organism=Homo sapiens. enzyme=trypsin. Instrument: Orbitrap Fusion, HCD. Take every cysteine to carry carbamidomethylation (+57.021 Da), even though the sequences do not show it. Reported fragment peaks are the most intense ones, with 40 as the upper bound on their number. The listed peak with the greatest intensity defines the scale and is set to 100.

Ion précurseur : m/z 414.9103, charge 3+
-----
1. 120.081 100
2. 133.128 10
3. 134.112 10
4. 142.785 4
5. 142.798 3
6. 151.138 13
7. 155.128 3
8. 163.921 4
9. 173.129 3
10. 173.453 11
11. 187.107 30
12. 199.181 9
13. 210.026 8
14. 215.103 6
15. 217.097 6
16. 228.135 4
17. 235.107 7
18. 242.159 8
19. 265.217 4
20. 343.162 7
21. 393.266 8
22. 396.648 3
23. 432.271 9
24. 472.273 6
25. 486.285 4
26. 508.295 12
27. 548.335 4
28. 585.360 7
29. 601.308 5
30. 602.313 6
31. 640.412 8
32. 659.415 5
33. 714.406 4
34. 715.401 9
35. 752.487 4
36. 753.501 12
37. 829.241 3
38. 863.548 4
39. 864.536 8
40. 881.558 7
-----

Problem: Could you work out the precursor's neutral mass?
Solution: The m/z less the proton mass (1.00728), all multiplied by 3, is 1241.709 Da.

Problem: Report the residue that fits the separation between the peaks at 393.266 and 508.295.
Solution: A gap of 115.029 fits aspartate (D), residue mass 115.027.

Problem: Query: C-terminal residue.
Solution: Lysine (K)

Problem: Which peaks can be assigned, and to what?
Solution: 151.138 [y1], 393.266 [y3], 508.295 [y4], 640.412 [y5], 753.501 [y6], 881.558 [y7], 548.335 [y9++], 133.128 [y1-H2O], 134.112 [y1-NH3], 863.548 [y7-H2O], 864.536 [y7-NH3], 432.271 [y7-H2O++], 235.107 [a2], 187.107 [int(DV-CO)], 215.103 [int(DV)], 228.135 [int(VQ)], 343.162 [int(DVQ)], 120.081 [imm. F]

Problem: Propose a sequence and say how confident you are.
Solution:
1. FDVQLK[Label:2H(4)]DLEK[Label:2H(4)] (confidence 0.99)

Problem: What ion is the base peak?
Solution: The signal at m/z 120.081 corresponds to imm. F, namely the immonium ion of phenylalanine.

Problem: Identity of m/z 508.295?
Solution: The ion y4 gives the peak at m/z 508.295; it corresponds to the last 4 residues (DLEK), charge 1+.